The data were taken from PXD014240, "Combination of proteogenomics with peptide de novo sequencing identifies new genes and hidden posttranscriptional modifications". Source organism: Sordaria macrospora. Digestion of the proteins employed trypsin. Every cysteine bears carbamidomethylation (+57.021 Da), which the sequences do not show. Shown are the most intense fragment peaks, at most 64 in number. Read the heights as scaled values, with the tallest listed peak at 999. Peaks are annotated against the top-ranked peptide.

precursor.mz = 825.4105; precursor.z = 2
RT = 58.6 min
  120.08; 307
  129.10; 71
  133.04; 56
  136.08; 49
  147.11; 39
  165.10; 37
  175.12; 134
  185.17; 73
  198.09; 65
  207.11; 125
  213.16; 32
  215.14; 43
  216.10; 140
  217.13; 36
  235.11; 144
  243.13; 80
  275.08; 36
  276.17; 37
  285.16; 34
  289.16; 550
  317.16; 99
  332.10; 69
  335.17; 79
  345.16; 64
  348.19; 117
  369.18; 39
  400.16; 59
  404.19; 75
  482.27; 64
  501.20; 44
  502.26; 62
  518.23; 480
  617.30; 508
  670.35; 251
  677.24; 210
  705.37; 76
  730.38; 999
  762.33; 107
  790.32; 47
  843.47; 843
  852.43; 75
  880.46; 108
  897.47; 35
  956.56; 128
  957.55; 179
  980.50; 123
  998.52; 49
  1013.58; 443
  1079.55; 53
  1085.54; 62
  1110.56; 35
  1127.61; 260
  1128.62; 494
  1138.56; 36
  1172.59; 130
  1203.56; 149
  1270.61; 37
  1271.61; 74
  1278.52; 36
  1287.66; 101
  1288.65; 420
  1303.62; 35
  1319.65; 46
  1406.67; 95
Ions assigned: 175.12 = y(1); 289.16 = y(3); 404.19 = y(4); 518.23 = y(5); 617.30 = y(6); 730.38 = y(7); 843.47 = y(8); 956.56 = y(9); 1013.58 = y(10); 1127.61 = y(11); 1287.66 = y(12); 216.10 = b(3); 501.20 = y(5)-NH3; 1270.61 = y(12)-NH3; 198.09 = b(3)-H2O; 345.16 = b(4)-H2O; 677.24 = b(7)-NH3; 790.32 = b(8)-NH3; 185.17 = int LV-CO; 207.11 = int SF-CO; 213.16 = int LV; 235.11 = int SF; 275.08 = int CN; 285.16 = int NGL; 332.10 = int CNG; 120.08 = immonium F; 133.04 = immonium C(cam)
Peptide matches: {"AGSFCNGLILVNDGGR": 0.99}
Modifications: only the fixed ones
Theoretical neutral mass: 1648.7991 Da
Intensity explained: 63%
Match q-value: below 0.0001
Protein match: Uncharacterized protein (SMACR_09397, A0A8S8ZFY6)
Neutral mass: 1648.806 Da
Residues whose order the peaks leave open: A1-S3